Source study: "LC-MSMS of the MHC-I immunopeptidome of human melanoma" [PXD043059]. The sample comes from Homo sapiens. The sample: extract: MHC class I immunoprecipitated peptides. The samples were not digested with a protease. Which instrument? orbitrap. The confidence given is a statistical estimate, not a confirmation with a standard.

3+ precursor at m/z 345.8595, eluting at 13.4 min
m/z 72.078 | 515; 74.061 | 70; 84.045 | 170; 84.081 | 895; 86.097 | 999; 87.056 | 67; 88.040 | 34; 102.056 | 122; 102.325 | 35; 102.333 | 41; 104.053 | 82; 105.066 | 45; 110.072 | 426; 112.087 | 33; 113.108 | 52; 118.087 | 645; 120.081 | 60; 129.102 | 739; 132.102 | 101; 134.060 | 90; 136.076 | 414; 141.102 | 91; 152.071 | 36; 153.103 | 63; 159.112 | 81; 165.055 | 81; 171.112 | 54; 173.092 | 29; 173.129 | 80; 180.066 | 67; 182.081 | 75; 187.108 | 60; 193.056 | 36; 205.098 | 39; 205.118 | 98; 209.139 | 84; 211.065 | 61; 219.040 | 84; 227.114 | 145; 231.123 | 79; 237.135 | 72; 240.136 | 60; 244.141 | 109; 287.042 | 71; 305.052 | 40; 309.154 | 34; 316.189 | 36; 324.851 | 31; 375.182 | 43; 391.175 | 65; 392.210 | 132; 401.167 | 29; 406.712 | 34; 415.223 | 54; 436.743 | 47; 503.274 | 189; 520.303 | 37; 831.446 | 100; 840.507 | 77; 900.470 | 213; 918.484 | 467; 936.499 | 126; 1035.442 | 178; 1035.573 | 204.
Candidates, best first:
1. SRMKKEASV	99%
Calculated mass: 1034.5543 Da
Intensity explained: 36%
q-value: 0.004
Protein match: Chromodomain-helicase-DNA-binding protein 4 (CHD4, Q14839)
Residues: 835-843
Taxon: Homo sapiens
Residues whose order the peaks leave open: S1-R2, E6-A7
Marked peaks: 84.045 Imm-E-18, 84.081 Imm-K-17, 102.056 Imm-E, 104.053 Imm-M, 112.087 Imm-R-17, 118.087 y1, 187.108 y2-18, 205.118 y2, 227.114 b2-17, 244.141 b2, 316.189 b5^2, 375.182 b3, 503.274 b4, 831.446 b7, 900.470 b8-18, 918.484 b8